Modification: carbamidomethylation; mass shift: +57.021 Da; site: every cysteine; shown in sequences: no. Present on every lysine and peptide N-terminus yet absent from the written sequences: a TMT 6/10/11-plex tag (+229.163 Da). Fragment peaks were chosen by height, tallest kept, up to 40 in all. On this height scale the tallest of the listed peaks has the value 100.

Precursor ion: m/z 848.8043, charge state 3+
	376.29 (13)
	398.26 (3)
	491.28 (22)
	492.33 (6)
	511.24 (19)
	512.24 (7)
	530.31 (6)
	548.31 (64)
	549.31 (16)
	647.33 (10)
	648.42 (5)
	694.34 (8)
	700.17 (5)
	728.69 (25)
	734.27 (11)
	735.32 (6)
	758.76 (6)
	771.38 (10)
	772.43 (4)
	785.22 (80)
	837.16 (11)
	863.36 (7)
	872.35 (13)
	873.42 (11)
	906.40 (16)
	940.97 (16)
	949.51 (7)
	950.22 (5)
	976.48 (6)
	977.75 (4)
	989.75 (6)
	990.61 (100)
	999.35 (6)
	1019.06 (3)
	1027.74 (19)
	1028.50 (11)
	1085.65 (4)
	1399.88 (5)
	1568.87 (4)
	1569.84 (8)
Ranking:
1. PALPYTPGSDVAGIIESVGDK [high, 99%]
Modified residues: only the fixed ones; Monoisotopic mass: 2543.3889 Da; Error: +0.9 ppm; Matched intensity: 69%; Bond coverage: 12 of 20; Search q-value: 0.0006; Taxon: Mus musculus; Observed mass: 2543.391 Da
Ions assigned:
	376.29 (13) <y1>
	398.26 (3) <b2>
	491.28 (22) <y2>
	492.33 (6) <y2 M+1>
	511.24 (19) <b3>
	512.24 (7) <b3 M+1>
	530.31 (6) <y3-18>
	548.31 (64) <y3>
	549.31 (16) <y3 M+1>
	647.33 (10) <y4>
	648.42 (5) <y4 M+1>
	694.34 (8) <?>
	700.17 (5) <?>
	728.69 (25) <b13^2>
	734.27 (11) <y5>
	735.32 (6) <y5 M+1>
	758.76 (6) <?>
	771.38 (10) <b5>
	772.43 (4) <b5 M+1>
	785.22 (80) <b14^2>
	837.16 (11) <y15^2>
	863.36 (7) <y6>
	872.35 (13) <b6>
	873.42 (11) <?>
	906.40 (16) <b16^2>
	940.97 (16) <b17-18^2 or b17-17^2>
	949.51 (7) <b17^2>
	950.22 (5) <?>
	976.48 (6) <y7>
	977.75 (4) <?>
	989.75 (6) <?>
	990.61 (100) <?>
	999.35 (6) <?>
	1019.06 (3) <?>
	1027.74 (19) <b19^2>
	1028.50 (11) <?>
	1085.65 (4) <?>
	1399.88 (5) <?>
	1568.87 (4) <b14>
	1569.84 (8) <?>

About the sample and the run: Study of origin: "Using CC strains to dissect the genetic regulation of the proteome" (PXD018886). Biological source: Mus musculus. Sample conditions: material: liver; strain: Collaborative Cross inbred strains (mixed); mixed: 10 Collaborative Cross mice of both sexes plus pooled reference channel. Proteins were proteolysed with trypsin. The instrument in this experiment was Orbitrap Fusion Lumos; ions were fragmented by CID. Fragments were measured at unit resolution, so match them within 0.5 m/z.